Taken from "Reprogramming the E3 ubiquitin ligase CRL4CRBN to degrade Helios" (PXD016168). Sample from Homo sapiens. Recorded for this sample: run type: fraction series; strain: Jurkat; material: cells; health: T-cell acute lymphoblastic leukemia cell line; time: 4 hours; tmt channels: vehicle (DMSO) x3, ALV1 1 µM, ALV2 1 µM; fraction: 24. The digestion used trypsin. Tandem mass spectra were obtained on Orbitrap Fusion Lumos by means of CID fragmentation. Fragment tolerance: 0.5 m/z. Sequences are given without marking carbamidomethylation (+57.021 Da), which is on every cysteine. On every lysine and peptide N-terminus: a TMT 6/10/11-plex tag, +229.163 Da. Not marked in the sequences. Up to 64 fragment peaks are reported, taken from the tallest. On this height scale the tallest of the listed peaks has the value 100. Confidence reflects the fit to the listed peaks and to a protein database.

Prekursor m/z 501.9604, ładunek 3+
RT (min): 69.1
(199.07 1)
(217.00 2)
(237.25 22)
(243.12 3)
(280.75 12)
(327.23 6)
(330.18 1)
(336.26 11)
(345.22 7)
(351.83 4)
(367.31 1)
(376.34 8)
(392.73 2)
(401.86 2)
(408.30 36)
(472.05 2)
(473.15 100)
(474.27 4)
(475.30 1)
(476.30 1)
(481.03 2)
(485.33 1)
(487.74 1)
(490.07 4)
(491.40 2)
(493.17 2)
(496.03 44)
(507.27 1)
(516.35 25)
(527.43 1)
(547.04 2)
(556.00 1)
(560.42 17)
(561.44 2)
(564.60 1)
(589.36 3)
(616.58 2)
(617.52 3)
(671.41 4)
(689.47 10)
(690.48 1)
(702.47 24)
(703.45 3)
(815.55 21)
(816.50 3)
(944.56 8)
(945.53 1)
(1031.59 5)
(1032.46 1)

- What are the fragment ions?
  376.34 -> y1 +K, 237.25 -> y2++ +P, 560.42 -> y3 +S, 280.75 -> y3++, 689.47 -> y4 +E, 345.22 -> y4++, 401.86 -> y5++ +I, 589.36 -> b3 +TEE, 702.47 -> b4 +L, 351.83 -> b4++, 815.55 -> b5 +I, 408.30 -> b5++, 944.56 -> b6 +E, 473.15 -> b6++, 1031.59 -> b7 +S, 516.35 -> b7++, 671.41 -> y4-H2O, 336.26 -> y4-H2O++, 392.73 -> y5-H2O++, 496.03 -> precursor-H2O+++, 690.48 -> y4 isotope, 703.45 -> b4 isotope, 816.50 -> b5 isotope, 945.53 -> b6 isotope, 1032.46 -> b7 isotope

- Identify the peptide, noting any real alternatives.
  TEELIESPK (confident, 99%)

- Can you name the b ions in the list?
  b3, b4, b5, b6 and b7.

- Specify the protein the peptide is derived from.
  Protein SCAF11 (SCAF11, Q99590), residues 602 to 610.